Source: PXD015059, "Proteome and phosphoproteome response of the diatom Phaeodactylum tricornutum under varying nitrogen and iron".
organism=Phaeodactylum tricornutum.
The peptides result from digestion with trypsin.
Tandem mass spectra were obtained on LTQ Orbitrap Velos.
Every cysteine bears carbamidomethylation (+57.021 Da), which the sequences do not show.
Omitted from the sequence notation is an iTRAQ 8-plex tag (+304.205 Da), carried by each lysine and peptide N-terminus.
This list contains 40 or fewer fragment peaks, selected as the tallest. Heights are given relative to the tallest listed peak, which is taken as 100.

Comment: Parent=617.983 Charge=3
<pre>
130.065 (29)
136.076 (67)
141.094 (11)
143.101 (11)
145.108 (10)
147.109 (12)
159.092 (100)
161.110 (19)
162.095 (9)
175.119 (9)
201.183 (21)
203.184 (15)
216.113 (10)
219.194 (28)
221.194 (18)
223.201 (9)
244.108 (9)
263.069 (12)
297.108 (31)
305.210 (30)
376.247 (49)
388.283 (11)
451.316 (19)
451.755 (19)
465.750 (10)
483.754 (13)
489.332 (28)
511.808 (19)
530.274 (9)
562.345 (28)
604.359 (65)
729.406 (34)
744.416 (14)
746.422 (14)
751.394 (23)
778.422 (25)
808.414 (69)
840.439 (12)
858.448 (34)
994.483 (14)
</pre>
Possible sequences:
1) ALDM(ox)GWEKYN(deam): 98%
Calculated mass: 1850.9334 Da; Backbone bonds with an ion: 8 of 9; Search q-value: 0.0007; Species: Phaeodactylum tricornutum; Neutral mass: 1850.927 Da
Interpreted peaks: y2+ (297.108), y3+ (729.406), y4+ (858.448), b1+ (376.247), b2+ (489.332), b3+ (604.359), b4+ (751.394), b5+ (808.414), b8++ (778.422), y4-H2O+ (840.439), b5-CH4SO+ (744.416), int GW-CO (216.113), int GW (244.108), int DM(ox) (263.069), int EK (562.345), Y immonium (136.076), W immonium (159.092), intact tag (305.210)